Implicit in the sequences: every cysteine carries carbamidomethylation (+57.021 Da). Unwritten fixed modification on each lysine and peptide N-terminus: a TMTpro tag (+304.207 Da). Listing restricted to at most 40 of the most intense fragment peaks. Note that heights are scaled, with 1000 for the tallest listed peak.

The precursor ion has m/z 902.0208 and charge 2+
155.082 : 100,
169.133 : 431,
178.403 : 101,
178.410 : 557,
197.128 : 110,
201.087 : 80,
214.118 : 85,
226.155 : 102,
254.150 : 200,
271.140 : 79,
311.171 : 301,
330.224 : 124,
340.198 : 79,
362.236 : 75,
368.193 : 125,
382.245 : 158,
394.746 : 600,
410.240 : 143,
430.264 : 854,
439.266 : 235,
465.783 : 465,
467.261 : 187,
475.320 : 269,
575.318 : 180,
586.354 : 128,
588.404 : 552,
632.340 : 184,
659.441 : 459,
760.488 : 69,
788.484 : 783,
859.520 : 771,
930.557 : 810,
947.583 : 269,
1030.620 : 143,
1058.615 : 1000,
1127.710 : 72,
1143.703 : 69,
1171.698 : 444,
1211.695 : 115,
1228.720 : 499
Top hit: GLIAEAAQLGPVGGVF 99%
Molecular formula: C77[13C]7H136N18[15N]2O23
Precursor mass error: +0.4 ppm
Explained intensity: 66%
Backbone bonds with an ion: 10 of 15
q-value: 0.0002
Protein: Fatty acid synthase (FASN, P49327)
Residues the ladder does not order: P11-F16
Ion assignments: 575.318 is y6, 632.340 is y7, 362.236 is b1, 475.320 is b2, 588.404 is b3, 659.441 is b4, 788.484 is b5, 859.520 is b6, 930.557 is b7, 1058.615 is b8, 1171.698 is b9, 1228.720 is b10, 1211.695 is b10-17, 760.488 is a5, 1030.620 is a8, 1143.703 is a9, 155.082 is int. GP, 169.133 is int. PV-28, 197.128 is int. PV, 201.087 is int. AE, 214.118 is int. VGG, 254.150 is int. GPV, 271.140 is int. AAQ, 311.171 is int. GPVG, 410.240 is int. PVGGV

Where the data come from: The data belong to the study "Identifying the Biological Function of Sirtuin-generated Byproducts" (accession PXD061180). The biological material was derived from Homo sapiens. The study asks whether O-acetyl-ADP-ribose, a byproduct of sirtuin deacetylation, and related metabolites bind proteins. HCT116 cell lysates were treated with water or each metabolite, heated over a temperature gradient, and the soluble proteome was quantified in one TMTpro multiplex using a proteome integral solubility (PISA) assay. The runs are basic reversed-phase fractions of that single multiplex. Sample details: strain: HCT116; material: cell lysate; extract: soluble fraction after 48-58 °C heat gradient; multiplexed treatments: water control, O-acetyl-ADP-ribose, ADP-ribose, nicotinamide, NAD, AMP (1 mM each). The protease used was trypsin. The instrument in this experiment was Orbitrap Fusion Lumos; ions were fragmented by HCD.